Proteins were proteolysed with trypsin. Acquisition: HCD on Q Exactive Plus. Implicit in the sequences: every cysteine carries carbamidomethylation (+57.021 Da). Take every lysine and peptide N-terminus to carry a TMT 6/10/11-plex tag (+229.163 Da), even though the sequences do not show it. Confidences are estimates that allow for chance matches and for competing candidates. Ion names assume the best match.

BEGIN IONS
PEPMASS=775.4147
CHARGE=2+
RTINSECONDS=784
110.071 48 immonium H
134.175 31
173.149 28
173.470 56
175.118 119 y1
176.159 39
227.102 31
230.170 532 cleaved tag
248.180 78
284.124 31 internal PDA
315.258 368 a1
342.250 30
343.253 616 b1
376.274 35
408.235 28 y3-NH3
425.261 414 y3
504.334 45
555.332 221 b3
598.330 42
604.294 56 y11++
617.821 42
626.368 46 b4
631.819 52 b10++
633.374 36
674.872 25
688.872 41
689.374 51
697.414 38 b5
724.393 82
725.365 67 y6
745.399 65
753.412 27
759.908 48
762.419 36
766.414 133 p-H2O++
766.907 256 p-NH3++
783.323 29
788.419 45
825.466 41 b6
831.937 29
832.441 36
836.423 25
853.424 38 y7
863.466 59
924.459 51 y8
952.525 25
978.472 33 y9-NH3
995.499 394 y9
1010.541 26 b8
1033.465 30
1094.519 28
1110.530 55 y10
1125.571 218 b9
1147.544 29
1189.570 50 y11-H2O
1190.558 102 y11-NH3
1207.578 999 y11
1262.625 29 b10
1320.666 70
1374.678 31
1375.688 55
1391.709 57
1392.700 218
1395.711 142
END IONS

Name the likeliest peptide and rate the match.
LPDAAQGQDHLR
P(correct): 0.99
Other contenders: -

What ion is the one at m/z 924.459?
m/z 924.459 is due to y8, that is, the last 8 residues (AQGQDHLR), charge 1+.

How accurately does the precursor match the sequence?
Computed m/z 775.4178, giving -4.1 ppm error.

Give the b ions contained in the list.
b1, b3, b4, b5, b6, b8, b9 and b10.